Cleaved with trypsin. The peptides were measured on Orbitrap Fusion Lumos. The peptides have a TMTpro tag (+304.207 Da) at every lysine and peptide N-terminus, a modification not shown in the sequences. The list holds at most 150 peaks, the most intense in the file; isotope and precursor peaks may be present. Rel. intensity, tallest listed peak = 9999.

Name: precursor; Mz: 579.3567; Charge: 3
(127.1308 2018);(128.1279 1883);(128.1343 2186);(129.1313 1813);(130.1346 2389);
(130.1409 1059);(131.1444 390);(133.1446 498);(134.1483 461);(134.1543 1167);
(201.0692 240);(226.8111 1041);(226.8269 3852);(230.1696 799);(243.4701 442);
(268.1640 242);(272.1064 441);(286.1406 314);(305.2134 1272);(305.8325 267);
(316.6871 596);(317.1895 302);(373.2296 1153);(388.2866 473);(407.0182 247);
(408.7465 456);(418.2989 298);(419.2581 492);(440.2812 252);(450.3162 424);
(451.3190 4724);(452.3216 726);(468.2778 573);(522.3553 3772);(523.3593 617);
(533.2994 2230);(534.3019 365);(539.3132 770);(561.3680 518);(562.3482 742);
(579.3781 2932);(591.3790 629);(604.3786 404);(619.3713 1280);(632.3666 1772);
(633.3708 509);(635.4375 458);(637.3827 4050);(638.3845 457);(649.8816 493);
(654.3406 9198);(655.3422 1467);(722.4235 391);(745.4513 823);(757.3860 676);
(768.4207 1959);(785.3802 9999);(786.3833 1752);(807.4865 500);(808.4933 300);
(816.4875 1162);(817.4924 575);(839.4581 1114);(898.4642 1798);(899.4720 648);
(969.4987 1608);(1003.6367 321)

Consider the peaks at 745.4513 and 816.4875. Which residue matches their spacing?
gap=71.0362; residue=alanine (A); residue mass=71.0371

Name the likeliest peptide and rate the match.
- NNVLALGDLAK: 99%

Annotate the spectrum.
ion	m/z
y1	451.32
y2	522.36
y3	635.44
y5	807.49
b1	419.26
b2	533.30
b3	632.37
b4	745.45
b5	816.49
int LGD	286.14
tag ion	305.21
reporter	127.13
reporter	128.13
reporter	128.13
reporter	129.13
reporter	130.13
reporter	130.14
reporter	131.14
reporter	133.14
reporter	134.15
reporter	134.15
y1+i	452.32
y2+i	523.36
b2+i	534.30
b3+i	633.37
y5+i	808.49
b5+i	817.49

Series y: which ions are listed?
y1, y2, y3 and y5.